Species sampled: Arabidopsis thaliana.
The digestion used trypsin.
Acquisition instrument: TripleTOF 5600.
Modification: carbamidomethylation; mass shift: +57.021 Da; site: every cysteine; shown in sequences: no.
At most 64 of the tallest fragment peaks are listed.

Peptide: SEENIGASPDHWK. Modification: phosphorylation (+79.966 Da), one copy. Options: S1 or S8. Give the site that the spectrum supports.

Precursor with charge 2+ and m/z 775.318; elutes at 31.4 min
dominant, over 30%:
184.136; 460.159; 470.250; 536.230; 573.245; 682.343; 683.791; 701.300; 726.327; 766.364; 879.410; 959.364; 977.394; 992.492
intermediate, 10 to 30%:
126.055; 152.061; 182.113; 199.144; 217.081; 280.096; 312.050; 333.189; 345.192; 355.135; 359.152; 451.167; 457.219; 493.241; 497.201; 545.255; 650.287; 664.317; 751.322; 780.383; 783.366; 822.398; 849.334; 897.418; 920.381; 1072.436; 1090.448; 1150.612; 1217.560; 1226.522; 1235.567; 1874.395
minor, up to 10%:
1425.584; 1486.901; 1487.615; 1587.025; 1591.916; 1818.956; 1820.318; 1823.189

S8 fits b5 at 573.245, b7 at 701.300 and y8 at 977.394; the alternative, S1, fails to. The residue carrying it is S8: SEENIGAS(ph)PDHWK.

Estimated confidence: 0.99
Annotated peaks:
y8-H3PO4 879.410
precursor-H3PO4²⁺ 726.327
b5 573.245
y3 470.250
b7 701.300
y8-H2O 959.364
y8 977.394
b4 460.159
y9-H3PO4 992.492
y5 682.343
b2 217.081
a5 545.255
y5-H2O 664.317
y2 333.189
y7-H3PO4 822.398
y6 849.334
y7 920.381
y11-H3PO4 1235.567